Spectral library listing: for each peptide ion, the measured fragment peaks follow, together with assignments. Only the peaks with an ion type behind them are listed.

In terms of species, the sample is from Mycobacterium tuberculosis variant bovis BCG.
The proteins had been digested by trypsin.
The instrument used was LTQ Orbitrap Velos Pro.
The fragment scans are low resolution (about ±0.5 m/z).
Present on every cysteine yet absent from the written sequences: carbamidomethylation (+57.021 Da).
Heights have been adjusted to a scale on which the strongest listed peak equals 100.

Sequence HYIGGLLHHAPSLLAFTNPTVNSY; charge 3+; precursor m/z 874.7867
383.24 = 7.5 = y3 / 680.44 = 25.7 = y6 / 681.44 = 8.5 = y6 M+1 / 699.22 = 11.5 = b13++ or y19+++ /
714.58 = 11.0 = b20+++ / 755.27 = 16.3 = b14++ / 785.75 = 27.1 = b22+++ / 791.12 = 26.1 = b15++ /
794.34 = 11.2 = y7 / 814.76 = 75.1 = b23+++ / 857.61 = 10.0 = y16-H2O++ / 864.75 = 18.5 = b16++ /
915.32 = 15.7 = b17++ / 972.31 = 77.5 = b18++ / 1042.53 = 8.2 = y9 / 1071.39 = 20.3 = b20++ /
1099.44 = 6.3 = b10 / 1111.89 = 38.6 = b21-H2O++ / 1120.92 = 100.0 = b21++ / 1161.82 = 6.9 = y22++ /
1177.95 = 17.2 = b22++ / 1178.65 = 7.1 = b11-H2O
Confidence: very strong, 99%